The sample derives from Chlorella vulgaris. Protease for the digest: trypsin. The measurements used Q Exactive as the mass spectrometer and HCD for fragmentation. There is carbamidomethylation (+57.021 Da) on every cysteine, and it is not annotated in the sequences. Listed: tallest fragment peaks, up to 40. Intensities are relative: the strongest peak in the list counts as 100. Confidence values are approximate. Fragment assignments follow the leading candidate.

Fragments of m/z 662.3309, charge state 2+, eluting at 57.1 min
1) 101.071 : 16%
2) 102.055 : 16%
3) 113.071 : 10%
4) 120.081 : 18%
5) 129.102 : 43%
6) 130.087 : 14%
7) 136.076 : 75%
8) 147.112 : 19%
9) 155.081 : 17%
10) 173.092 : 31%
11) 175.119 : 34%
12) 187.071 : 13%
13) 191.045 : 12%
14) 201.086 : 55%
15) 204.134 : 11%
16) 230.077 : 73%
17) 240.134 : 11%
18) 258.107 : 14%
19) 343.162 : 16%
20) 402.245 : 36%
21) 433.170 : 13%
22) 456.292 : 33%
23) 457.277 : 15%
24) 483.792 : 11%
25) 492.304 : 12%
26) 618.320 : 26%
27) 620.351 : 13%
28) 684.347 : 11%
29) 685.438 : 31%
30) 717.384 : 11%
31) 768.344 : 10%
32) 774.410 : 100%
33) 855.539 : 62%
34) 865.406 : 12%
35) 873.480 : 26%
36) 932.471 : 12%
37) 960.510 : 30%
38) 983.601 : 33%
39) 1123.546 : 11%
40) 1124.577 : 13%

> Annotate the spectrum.
175.12 y1
402.25 y4
618.32 y6
717.38 y7
774.41 y8
873.48 y9
960.51 y10
201.09 b2
433.17 b4-18
173.09 a2
187.07 int(DA)
343.16 int(DAGV)
102.06 Imm-E
136.08 Imm-Y

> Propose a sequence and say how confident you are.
{"AEYSVGVTDAGVR": 0.99}